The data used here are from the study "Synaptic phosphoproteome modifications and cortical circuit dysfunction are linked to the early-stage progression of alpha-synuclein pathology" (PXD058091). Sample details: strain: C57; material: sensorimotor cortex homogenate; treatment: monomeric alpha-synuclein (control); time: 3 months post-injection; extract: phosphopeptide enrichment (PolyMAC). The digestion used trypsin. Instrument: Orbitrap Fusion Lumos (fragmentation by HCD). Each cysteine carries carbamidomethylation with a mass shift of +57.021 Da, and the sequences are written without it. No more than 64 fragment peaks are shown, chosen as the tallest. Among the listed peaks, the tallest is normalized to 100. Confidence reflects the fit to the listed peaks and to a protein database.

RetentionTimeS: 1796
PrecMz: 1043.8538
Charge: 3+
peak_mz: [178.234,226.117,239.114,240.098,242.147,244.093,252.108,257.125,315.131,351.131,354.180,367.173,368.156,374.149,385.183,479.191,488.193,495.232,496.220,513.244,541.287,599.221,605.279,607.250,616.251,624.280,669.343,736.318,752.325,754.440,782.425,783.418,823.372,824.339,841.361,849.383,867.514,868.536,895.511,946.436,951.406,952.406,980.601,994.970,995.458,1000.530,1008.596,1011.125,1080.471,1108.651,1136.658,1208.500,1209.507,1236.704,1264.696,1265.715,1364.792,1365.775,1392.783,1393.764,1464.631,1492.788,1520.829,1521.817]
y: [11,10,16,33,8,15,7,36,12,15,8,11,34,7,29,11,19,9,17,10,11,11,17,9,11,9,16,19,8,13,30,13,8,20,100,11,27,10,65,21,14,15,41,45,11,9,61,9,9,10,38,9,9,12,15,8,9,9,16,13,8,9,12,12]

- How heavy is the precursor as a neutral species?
  3128.540 Da; that is (m/z − 1.00728) times 3.

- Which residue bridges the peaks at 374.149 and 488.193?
  Here the gap is 114.044, a match for asparagine (N) with its residue mass of 114.043.

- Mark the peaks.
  {"226.117": "internal QP", "252.108": "internal NH", "257.125": "internal QQ", "354.180": "internal QQP", "374.149": "y3", "385.183": "internal QQQ", "488.193": "y4", "513.244": "internal QQQQ", "541.287": "b4", "599.221": "y5-NH3", "605.279": "internal PQQNH", "616.251": "y5", "669.343": "b5", "736.318": "internal PQQNHM", "782.425": "b6", "824.339": "y7-NH3", "841.361": "y7", "867.514": "a7", "895.511": "b7", "951.406": "y8-H2O", "952.406": "y8-H2O 13C", "980.601": "a8", "1008.596": "b8", "1136.658": "b9", "1392.783": "b11", "1464.631": "y12-NH3", "1520.829": "b12"}

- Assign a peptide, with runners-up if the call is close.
  RQQQQLLIQQQQQQQQQQPQQNHMS (confidence 99%)

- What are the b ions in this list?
  b4, b5, b6, b7, b8, b9, b11 and b12.

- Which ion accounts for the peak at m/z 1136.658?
  For m/z 1136.658, the assignment is b9: the first 9 residues (RQQQQLLIQ), charge 1+.

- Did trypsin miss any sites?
  1, located after R1.